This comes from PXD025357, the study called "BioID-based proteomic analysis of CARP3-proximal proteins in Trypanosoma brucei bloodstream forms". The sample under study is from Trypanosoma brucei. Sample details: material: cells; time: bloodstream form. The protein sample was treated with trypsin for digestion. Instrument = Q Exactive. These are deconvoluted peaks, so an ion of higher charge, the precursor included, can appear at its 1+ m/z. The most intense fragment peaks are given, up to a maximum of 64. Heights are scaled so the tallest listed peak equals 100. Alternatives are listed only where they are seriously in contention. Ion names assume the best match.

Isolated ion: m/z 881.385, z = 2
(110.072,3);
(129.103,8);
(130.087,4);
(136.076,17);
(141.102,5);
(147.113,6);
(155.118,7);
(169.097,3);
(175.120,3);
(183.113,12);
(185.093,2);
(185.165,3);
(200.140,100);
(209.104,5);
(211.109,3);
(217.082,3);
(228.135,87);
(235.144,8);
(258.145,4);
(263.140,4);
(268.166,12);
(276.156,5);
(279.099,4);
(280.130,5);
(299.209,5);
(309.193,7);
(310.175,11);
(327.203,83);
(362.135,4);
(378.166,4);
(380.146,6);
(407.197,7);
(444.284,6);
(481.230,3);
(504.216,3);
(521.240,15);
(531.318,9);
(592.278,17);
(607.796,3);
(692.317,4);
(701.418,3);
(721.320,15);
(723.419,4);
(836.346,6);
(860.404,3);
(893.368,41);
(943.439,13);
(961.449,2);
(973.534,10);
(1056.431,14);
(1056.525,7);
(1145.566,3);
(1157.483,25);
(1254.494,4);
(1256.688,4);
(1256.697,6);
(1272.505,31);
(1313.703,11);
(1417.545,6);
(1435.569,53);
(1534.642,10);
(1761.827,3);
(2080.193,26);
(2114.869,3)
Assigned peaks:
  129.103 y(1)-H2O
  130.087 y(1)-NH3
  136.076 Y immonium
  147.113 y(1)
  200.140 a(2)
  211.109 b(2)-NH3
  217.082 internal DT
  228.135 b(2)
  235.144 internal VY-CO
  258.145 y(2)-H2O
  263.140 internal VY
  276.156 y(2)
  279.099 internal YD
  299.209 a(3)
  309.193 b(3)-H2O
  310.175 b(3)-NH3
  327.203 b(3)
  362.135 internal YDT-H2O
  378.166 internal VYD
  380.146 internal YDT
  407.197 y(3)
  504.216 y(4)-NH3
  521.240 y(4)
  592.278 y(5)
  721.320 y(6)
  836.346 y(7)
  893.368 y(8)
  1056.431 y(9)
  1157.483 y(10)
  1254.494 y(11)-H2O
  1272.505 y(11)
  1435.569 y(12)
  1534.642 y(13)
Potential peptides:
#1 NLVYDTYGDEANMEK, 99%
Mods: none; Elemental formula: C75H112N18O29S; Calculated mass: 1760.7563 Da; Bonds covered: 13 of 14; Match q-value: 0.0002; Order taken from the database: N1-L2